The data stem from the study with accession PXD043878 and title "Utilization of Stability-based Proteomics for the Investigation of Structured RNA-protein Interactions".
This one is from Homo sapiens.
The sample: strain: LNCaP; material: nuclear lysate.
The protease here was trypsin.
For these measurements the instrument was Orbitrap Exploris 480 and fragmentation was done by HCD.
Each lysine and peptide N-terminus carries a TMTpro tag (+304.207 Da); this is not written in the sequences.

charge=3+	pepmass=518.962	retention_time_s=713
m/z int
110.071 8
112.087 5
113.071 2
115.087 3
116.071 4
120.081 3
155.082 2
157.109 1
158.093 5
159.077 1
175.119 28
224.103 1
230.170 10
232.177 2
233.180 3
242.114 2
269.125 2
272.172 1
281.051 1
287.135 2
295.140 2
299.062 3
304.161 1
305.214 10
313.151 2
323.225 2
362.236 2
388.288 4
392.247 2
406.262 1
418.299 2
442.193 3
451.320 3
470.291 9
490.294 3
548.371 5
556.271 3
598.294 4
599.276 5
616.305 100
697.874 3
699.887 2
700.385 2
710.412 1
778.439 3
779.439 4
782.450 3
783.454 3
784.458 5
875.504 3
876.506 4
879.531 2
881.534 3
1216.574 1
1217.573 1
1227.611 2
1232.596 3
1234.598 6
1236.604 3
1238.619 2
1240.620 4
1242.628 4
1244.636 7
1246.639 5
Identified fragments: [(175.119, "y1 +R"), (304.161, "y2 +E"), (616.305, "y6"), (392.247, "b1 +S"), (470.291, "b3++ +KD"), (157.109, "y1-H2O"), (158.093, "y1-NH3"), (287.135, "y2-NH3"), (598.294, "y6-H2O"), (599.276, "y6-NH3"), (155.082, "int. PG"), (159.077, "int. SA"), (224.103, "int. PGS-H2O"), (242.114, "int. PGS"), (313.151, "int. PGSA"), (442.193, "int. PGSAE"), (112.087, "R-NH3 immonium"), (305.214, "intact tag")]
Shortlist: {"SKDPGSAER": "very high"}
Mods: only the fixed ones; Molecular formula: C53[13C]14H113N15[15N]4O22; Calculated monoisotopic mass: 1553.8659 Da; Explained intensity: 56%; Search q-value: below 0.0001; Measured neutral mass: 1553.864 Da; Order not shown by the fragments: K2-D3, P4-A7